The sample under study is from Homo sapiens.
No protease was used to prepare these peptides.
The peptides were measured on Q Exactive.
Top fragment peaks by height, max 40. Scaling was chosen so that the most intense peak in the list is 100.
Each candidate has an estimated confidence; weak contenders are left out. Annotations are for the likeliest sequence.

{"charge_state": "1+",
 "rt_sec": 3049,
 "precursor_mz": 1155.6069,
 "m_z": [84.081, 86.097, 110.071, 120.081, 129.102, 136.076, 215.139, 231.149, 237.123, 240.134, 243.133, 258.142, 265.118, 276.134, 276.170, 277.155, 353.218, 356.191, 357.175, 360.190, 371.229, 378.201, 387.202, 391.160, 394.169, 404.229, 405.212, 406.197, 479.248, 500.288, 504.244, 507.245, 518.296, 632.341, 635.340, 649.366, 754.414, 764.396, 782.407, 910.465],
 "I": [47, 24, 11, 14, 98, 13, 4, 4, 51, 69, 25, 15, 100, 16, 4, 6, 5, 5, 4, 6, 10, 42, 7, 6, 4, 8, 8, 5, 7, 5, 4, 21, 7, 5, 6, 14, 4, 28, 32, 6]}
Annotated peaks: {"649.366": "y5", "265.118": "b2 +TY", "378.201": "b3 +L", "507.245": "b4 +E", "635.340": "b5 +K", "782.407": "b6 +F", "910.465": "b7 +Q", "356.191": "y3-H2O", "504.244": "y4-NH3", "632.341": "y5-NH3", "764.396": "b6-H2O", "237.123": "a2", "479.248": "a4", "754.414": "a6", "215.139": "internal LE-CO", "240.134": "internal EK-H2O", "243.133": "internal LE", "258.142": "internal EK", "276.134": "internal FQ", "276.170": "internal KF", "277.155": "internal YL", "353.218": "internal LEK-H2O", "371.229": "internal LEK", "387.202": "internal EKF-H2O", "404.229": "internal KFQ", "405.212": "internal EKF", "406.197": "internal YLE", "518.296": "internal LEKF", "84.081": "Imm-K-NH3", "86.097": "Imm-L/I", "120.081": "Imm-F", "136.076": "Imm-Y"}
Best candidate: TYLEKFQNL (very strong, 99%)
Chemical formula: C54H82N12O16 | Precursor error: +2.1 ppm | Explained intensity: 82% | Taxon: Homo sapiens